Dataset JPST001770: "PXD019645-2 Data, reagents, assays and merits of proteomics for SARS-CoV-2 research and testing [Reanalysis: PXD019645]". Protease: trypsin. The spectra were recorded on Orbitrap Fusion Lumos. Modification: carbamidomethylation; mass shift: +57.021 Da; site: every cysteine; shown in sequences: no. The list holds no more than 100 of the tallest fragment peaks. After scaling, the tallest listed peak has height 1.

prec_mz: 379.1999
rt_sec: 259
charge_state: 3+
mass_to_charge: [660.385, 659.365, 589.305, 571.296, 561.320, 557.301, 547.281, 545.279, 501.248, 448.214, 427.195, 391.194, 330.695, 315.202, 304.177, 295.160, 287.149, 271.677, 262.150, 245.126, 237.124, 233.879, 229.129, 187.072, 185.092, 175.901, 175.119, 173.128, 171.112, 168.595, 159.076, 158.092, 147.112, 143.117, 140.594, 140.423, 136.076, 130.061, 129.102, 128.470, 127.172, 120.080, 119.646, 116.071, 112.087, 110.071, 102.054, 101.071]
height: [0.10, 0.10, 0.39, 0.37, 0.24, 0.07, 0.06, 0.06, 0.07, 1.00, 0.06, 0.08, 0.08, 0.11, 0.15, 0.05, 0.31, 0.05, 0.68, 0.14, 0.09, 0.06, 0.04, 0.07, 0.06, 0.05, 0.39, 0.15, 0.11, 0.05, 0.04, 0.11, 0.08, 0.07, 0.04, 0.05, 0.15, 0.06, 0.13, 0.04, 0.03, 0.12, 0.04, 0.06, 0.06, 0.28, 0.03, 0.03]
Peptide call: FRPTSVGESR
Certainty: confident, 99%
Alternatives: n/a
PTMs: none | Chemical formula: C48H78N16O16 | Precursor error: -0.3 ppm | Measured neutral mass: 1134.578 Da
Peak annotations: 102.054 imm(E) | 112.087 imm(R-NH3) | 120.080 imm(F) | 158.092 y1-NH3 | 159.076 int. GE-CO | 175.119 y1 | 187.072 int. GE | 245.126 y2-NH3 | 262.150 y2 | 287.149 b2-NH3 | 295.160 b5(2+) | 304.177 b2 | 391.194 y3 | 448.214 y4 | 547.281 y5 | 571.296 b5-H2O | 589.305 b5